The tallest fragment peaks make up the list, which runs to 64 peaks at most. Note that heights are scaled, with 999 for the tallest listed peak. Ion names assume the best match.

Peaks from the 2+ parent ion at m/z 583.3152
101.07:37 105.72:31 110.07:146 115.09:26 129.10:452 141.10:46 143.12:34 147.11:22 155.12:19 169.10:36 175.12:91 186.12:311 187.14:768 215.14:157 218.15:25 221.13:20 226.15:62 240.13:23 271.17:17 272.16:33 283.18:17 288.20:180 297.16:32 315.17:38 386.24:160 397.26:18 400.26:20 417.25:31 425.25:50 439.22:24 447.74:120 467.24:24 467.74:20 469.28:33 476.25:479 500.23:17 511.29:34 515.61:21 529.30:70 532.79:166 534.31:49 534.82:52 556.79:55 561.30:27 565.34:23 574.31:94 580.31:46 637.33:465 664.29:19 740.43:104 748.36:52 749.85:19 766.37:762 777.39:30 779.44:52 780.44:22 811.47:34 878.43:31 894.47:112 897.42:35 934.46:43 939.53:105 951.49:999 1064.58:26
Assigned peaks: 951.49 -> y8, 187.14 -> a2, 766.37 -> y6, 476.25 -> y8++, 637.33 -> y5, 186.12 -> int GK, 288.20 -> y2, 532.79 -> y9++, 215.14 -> b2, 447.74 -> y7++, 894.47 -> y7, 574.31 -> p-H2O++, 175.12 -> y1, 529.30 -> b5, 748.36 -> y6-H2O, 580.31 -> y4, 934.46 -> y8-NH3, 315.17 -> int GKE, 511.29 -> b5-H2O, 272.16 -> b3, 297.16 -> int GKE-H2O, 417.25 -> y3, 878.43 -> b8, 1064.58 -> y9, 467.24 -> y8-H2O++, 439.22 -> y7-NH3++, 400.26 -> b4, 467.74 -> y8-NH3++, 271.17 -> y2-NH3
Peptide call: TLGKEGYELR
Match confidence: confident
Modifications: none
Formula: C51H84N14O17
Calculated monoisotopic mass: 1164.6139 Da
Matched intensity: 73%
Cleavages seen: 9 of 9
Source protein: beta-N-acetylhexosaminidase (Amuc_1924, B2UNM1)
Protein positions: 72-81

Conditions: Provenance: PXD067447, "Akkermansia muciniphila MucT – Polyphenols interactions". The sample originates from Akkermansia muciniphila ATCC BAA-835. Conditions of this sample: strain: MucT (ATCC BAA-835); material: cells; medium: basal medium; treatment: vehicle control; time: 12 h. Digest: trypsin. Fragmentation: HCD; instrument: Orbitrap Exploris 480.